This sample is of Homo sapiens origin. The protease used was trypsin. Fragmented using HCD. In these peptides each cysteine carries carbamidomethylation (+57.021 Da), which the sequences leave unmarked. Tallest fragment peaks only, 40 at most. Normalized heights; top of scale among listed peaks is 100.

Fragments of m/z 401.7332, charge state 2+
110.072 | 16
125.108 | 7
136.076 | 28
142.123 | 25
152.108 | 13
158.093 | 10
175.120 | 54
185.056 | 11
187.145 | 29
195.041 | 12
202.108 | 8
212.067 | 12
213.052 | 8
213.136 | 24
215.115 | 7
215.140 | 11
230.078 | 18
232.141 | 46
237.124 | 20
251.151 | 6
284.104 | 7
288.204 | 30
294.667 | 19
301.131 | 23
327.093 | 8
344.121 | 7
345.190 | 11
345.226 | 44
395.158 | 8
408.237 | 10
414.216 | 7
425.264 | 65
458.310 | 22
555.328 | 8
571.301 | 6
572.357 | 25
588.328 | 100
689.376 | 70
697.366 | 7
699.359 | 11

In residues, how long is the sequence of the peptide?
6 residues.

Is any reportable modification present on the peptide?
Modifications to report: none.

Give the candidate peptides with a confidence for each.
LTYHLR
Probability correct: 99%

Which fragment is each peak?
175.120 is y1, 288.204 is y2, 425.264 is y3, 588.328 is y4, 294.667 is y4(2+), 689.376 is y5, 345.190 is y5(2+), 215.140 is b2, 158.093 is y1-NH3, 408.237 is y3-NH3, 571.301 is y4-NH3, 187.145 is a2, 251.151 is int(HL), 301.131 is int(YH), 414.216 is int(YHL), 110.072 is imm(H), 136.076 is imm(Y)